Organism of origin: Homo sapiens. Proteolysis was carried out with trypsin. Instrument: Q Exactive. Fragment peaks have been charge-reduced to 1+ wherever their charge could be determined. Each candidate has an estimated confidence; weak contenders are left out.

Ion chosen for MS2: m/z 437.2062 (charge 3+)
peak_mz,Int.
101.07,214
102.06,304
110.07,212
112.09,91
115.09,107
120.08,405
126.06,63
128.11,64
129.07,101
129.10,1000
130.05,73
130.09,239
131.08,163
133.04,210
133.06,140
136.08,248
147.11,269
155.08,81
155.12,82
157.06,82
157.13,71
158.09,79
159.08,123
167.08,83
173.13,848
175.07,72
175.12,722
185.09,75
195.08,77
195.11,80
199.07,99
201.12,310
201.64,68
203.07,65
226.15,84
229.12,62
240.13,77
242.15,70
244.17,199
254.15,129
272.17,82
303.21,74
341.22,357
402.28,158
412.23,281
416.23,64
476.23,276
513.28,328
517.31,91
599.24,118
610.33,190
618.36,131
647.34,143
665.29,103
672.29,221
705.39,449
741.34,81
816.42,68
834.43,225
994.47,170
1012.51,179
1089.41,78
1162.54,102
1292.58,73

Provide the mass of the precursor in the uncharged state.
1308.597 Da, obtained as 3 × (m/z − 1.00728).

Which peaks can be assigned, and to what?
102.06 -> imm E; 112.09 -> imm R-NH3; 133.04 -> imm C(cam); 158.09 -> y1-NH3; 173.13 -> a2; 175.12 -> y1; 201.12 -> b2; 201.64 -> y3²⁺; 303.21 -> y2; 402.28 -> y3; 517.31 -> y4; 618.36 -> y5; 705.39 -> y6; 816.42 -> y7-H2O; 834.43 -> y7; 994.47 -> y8

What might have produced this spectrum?
1. LSDC[Carbamidomethyl]ESTDVKR (99%)